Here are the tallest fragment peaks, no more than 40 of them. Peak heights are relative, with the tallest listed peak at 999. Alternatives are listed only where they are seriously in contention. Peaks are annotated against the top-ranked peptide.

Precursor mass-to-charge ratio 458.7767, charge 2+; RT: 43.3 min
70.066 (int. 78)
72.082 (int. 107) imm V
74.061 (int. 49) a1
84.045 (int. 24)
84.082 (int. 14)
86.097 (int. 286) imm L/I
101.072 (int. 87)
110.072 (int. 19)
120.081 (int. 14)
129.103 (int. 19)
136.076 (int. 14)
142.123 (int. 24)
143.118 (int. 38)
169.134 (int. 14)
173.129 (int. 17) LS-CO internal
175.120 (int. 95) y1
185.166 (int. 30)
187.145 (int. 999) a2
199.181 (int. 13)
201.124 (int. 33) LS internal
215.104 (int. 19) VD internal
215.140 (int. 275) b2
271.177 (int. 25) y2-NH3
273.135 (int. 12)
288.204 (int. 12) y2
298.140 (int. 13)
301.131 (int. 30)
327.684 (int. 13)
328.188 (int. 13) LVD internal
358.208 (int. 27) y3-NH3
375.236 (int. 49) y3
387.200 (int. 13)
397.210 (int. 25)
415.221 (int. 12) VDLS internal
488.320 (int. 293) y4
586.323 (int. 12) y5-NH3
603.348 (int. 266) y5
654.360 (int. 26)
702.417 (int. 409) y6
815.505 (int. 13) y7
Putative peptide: TLVDLSIR
Probability correct: 0.99
Alternatives: none close
Precursor mass error: -0.1 ppm | Share of listed intensity explained: 85% | Backbone bonds with an ion: 7 of 7 | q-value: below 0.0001 | Protein: Superoxide dismutase 1 copper chaperone (FUG_LOCUS133114, A0A4U9F844) | Residues: 179-186 | Species: Gibberella zeae | Neutral mass: 915.539 Da | Order taken from the database: none

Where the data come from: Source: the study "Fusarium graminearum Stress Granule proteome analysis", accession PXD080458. This sample is of Fusarium graminearum origin. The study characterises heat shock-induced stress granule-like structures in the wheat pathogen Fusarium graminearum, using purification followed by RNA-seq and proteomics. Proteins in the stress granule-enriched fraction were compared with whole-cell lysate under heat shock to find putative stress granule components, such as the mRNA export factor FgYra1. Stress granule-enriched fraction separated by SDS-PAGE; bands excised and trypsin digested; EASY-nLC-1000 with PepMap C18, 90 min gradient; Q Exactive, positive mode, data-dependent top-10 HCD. Sample details: extract: stress granule-enriched fraction. The sample was digested using trypsin. These spectra were measured on Q Exactive.